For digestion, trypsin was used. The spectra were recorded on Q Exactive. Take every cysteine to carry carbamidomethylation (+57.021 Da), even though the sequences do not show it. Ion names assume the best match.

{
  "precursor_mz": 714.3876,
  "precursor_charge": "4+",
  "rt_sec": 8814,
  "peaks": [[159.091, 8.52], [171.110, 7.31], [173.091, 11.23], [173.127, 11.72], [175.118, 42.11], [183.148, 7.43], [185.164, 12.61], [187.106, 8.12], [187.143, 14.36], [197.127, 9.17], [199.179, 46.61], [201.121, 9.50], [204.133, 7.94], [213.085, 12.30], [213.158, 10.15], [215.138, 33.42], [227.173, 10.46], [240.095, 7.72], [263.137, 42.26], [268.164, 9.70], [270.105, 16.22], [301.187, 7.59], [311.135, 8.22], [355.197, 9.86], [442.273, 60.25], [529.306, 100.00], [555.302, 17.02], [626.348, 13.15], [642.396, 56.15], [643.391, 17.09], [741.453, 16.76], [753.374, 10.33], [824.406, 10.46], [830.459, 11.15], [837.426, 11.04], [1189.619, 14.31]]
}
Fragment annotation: y5 at 529.31, y4 at 442.27, y6 at 642.40, a2 at 199.18, y1 at 175.12, int IT at 215.14, y7 at 741.45, int PDG at 270.11, int IT-28 at 187.14, y11 at 1189.62, b6 at 626.35, int VL-28 at 185.16, int PD at 213.09, int LS-28 at 173.13, b2 at 227.17, int VL at 213.16, int LSGP at 355.20, int GPI at 268.16, int LS at 201.12, int IT-18 at 197.13, int GI at 171.11
Candidate sequences: {"IIEQAAASAPDGIITTLADFDVLSGPIR": 0.90}
Monoisotopic mass: 2853.5124 Da | Intensity explained: 73% | Cleavages seen: 8 of 27 | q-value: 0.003 | Observed mass: 2853.521 Da